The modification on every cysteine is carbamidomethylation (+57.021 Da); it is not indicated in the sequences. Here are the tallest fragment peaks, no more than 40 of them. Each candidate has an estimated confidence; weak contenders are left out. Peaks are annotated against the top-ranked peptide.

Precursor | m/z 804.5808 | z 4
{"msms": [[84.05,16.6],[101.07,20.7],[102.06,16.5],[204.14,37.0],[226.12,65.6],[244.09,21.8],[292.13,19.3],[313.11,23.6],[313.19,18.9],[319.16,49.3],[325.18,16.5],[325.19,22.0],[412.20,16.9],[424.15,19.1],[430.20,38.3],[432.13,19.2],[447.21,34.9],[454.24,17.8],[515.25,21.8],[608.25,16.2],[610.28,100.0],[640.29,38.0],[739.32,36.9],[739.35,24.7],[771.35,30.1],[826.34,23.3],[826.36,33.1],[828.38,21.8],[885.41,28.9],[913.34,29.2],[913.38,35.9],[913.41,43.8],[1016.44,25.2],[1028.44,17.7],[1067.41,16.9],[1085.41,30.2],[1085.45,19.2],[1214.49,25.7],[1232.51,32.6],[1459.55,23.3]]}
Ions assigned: y2 at 204.14 | y3 at 319.16 | y4 at 447.21 | y5 at 610.28 | y6 at 739.32 | y7 at 826.36 | y8 at 913.38 | y9 at 1028.44 | y10 at 1085.45 | y14 at 1459.55 | b3 at 313.19 | b5 at 515.25 | b7 at 771.35 | b8 at 828.38 | b9 at 885.41 | b10 at 1016.44 | b12 at 1232.51 | y4-NH3 at 430.20 | y10-H2O at 1067.41 | y24-NH3²⁺ at 1214.49 | int PQ at 226.12 | int QD at 244.09 | int YQ at 292.13 | immonium E-H2O at 84.05 | immonium Q at 101.07
Possible peptides: {"LAQDSQQGGMESPQVEADSGDGDSSEYQDGK": "99%"}
Modifications: none | Error: -5.5 ppm | Matched intensity: 69% | Backbone bonds with an ion: 17 of 30 | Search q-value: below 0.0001 | Protein match: DNA (cytosine-5)-methyltransferase 3B (DNMT3B, Q9UBC3) | Location: 191-221 | Taxon: Homo sapiens | Order not fixed by the main ion series: L1-Q3, D4-S5, E11-S12, P13-A17, D18-D21, G30-K31

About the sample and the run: Taxon: Homo sapiens. Experimental condition: material: induced pluripotent stem cells; strain: 32R1-P32. Proteolytic enzyme: trypsin. These spectra were measured on TripleTOF 5600.